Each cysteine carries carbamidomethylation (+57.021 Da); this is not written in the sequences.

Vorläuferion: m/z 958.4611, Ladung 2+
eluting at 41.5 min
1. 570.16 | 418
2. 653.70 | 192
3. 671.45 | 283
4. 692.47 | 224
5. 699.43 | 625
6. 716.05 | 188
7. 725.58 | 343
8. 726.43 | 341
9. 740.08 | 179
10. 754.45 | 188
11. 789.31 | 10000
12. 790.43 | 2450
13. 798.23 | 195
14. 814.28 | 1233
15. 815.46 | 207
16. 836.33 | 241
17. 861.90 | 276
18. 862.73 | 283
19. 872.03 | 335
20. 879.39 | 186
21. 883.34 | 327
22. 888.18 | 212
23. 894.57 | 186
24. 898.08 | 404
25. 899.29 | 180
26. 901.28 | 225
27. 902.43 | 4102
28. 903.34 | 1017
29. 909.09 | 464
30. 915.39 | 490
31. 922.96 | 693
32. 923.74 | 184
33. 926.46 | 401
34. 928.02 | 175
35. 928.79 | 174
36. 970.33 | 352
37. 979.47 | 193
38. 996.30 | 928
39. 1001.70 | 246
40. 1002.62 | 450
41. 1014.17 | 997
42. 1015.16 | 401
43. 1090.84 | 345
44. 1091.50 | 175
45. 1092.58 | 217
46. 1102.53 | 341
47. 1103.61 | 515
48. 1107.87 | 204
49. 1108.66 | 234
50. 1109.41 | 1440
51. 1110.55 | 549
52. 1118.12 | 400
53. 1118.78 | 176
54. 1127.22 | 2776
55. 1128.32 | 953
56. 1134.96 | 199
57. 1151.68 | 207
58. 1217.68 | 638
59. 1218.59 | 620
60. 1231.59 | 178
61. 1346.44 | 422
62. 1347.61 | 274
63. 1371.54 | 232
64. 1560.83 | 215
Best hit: PEETLEDTVLPM[Oxidation]QNQR (99%)
Chemical formula: C79H130N22O31S
Calculated mass: 1914.8993 Da
Mass error: +4.4 ppm
Explained intensity: 72%
Bonds covered: 8 of 15
Organism: Mus musculus
Observed mass: 1914.908 Da
Order taken from the database: P1-E3, T4-L5, P11-M12, Q13-R16
Peak labels:
  570.16 b5
  699.43 b6
  789.31 y6
  790.43 y6 M+1
  814.28 b7
  815.46 b7 M+1
  902.43 y7
  903.34 y7 M+1
  915.39 b8
  996.30 b9-H2O
  1014.17 b9
  1015.16 b9 M+1
  1102.53 y9
  1109.41 b10-H2O
  1110.55 b10-H2O M+1
  1127.22 b10
  1128.32 b10 M+1
  1217.68 y10
  1346.44 y11
  1347.61 y11 M+1
  1371.54 b12
  1560.83 y13

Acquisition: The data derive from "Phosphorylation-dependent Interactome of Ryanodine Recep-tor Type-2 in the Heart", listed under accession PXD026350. Organism(s): Mus musculus. Sample details: material: heart ventricle lysate. Protein cleavage by trypsin. Instrument: LTQ Orbitrap Discovery; fragmentation: CID. MS2 resolution: low (0.5 m/z tolerance).